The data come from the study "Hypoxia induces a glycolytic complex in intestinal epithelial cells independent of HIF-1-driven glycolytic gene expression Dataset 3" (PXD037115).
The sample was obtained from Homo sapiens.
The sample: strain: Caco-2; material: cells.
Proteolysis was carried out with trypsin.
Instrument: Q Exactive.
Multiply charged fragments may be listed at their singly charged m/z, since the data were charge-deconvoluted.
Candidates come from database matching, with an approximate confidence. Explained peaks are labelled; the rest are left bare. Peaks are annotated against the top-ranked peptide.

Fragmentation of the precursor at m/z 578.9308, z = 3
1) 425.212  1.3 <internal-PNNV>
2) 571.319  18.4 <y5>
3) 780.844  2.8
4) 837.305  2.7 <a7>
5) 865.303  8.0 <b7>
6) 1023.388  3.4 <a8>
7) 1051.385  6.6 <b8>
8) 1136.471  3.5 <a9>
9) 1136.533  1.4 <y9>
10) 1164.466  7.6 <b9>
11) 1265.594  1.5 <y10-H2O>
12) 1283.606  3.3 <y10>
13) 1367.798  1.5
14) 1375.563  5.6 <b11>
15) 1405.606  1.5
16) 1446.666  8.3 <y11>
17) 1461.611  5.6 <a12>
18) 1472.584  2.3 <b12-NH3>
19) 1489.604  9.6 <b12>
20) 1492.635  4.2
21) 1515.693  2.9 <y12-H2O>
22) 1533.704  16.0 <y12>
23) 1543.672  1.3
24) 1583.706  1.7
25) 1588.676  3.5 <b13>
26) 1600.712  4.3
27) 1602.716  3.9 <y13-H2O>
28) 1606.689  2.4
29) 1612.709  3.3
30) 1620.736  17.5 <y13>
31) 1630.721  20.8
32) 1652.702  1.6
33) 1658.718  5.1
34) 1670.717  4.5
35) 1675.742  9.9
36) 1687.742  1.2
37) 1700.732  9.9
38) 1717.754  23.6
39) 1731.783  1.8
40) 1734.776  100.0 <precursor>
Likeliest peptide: NSSYFVEWIPNNVK with a calcium ion in place of two protons (+37.947 Da) (unlocalised)
P(correct): 0.90